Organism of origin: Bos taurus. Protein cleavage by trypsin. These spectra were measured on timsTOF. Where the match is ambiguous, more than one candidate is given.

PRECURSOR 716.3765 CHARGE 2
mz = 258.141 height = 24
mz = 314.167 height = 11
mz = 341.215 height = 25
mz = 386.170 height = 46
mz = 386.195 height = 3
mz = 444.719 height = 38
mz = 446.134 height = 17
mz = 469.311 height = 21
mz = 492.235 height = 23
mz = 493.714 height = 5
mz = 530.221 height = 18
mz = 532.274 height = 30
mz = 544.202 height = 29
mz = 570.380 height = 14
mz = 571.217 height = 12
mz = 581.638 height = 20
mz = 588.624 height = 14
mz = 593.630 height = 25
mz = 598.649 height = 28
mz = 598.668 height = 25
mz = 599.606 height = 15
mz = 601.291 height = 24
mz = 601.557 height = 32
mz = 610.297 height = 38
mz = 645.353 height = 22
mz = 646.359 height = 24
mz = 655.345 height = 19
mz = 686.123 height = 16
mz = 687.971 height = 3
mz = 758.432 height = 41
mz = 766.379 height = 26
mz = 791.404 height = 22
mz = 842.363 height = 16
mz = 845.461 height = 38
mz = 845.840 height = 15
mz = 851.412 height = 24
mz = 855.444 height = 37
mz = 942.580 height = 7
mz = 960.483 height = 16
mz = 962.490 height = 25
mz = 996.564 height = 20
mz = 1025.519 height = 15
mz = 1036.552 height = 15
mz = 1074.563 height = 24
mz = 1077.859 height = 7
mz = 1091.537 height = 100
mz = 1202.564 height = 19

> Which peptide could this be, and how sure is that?
* VLQMDSLLQQEK: 99%

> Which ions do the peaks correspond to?
y2-18 at 258.14, b3 at 341.22, y3-18 at 386.20, y4 at 532.27, y10-18^2 at 601.29, y10^2 at 610.30, y5 at 645.35, y6 at 758.43, y7 at 845.46, y8 at 960.48, y9 at 1091.54, y10-17 at 1202.56

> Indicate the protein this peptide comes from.
Hyaluronan mediated motility receptor (HMMR, F1N331), residues 341 to 352.

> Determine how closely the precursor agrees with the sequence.
The deviation from the calculated m/z of 716.3792 is -3.8 ppm.